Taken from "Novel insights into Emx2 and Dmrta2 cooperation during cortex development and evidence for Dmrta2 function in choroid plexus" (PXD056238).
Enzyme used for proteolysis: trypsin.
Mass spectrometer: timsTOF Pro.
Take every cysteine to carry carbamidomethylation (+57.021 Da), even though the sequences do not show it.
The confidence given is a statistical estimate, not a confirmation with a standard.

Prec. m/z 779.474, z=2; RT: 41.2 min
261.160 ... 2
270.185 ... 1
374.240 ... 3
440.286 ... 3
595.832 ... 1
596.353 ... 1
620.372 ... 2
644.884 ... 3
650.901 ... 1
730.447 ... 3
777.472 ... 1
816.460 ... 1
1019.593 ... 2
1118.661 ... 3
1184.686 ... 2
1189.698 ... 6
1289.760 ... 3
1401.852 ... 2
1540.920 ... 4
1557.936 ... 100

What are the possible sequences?
* VGLVAVDKGVFVLNK (confidence 0.99)

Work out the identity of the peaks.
{"parent": 1557.936, "y11": 1189.698, "y12^2": 644.884, "y3": 374.240, "b5": 440.286, "y10": 1118.661, "y9": 1019.593, "y5": 620.372, "b12": 1184.686, "y2": 261.160, "y13": 1401.852, "b3": 270.185}

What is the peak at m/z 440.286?
What appears at m/z 440.286 is b5, namely the first 5 residues (VGLVA), charge 1+.

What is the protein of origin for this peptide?
Complement C3 (C3, P01027), residues 592 to 606; number of other genes with the same peptide: 1.